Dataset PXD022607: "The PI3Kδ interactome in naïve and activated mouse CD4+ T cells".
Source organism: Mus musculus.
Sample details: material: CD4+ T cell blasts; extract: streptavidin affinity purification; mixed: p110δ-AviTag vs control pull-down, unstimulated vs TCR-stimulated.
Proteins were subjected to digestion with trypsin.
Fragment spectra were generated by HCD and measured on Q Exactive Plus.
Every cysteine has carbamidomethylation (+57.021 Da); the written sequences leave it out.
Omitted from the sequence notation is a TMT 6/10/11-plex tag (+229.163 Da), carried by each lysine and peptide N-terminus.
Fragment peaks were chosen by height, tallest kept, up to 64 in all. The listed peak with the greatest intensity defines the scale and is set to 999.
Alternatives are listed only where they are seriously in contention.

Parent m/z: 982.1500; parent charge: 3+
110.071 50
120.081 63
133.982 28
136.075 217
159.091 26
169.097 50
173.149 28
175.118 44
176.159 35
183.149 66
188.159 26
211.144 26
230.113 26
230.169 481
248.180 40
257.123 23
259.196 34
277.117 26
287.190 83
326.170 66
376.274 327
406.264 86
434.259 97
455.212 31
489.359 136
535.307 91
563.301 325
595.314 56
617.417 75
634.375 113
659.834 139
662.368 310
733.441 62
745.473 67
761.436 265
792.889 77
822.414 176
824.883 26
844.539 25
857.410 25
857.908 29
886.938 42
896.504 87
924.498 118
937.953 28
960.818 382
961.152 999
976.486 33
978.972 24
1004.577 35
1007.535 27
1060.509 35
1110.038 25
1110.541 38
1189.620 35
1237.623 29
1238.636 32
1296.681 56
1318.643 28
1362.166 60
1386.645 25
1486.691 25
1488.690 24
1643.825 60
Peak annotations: no assignments
Match: no peptide assigned
Observed mass: 2943.428 Da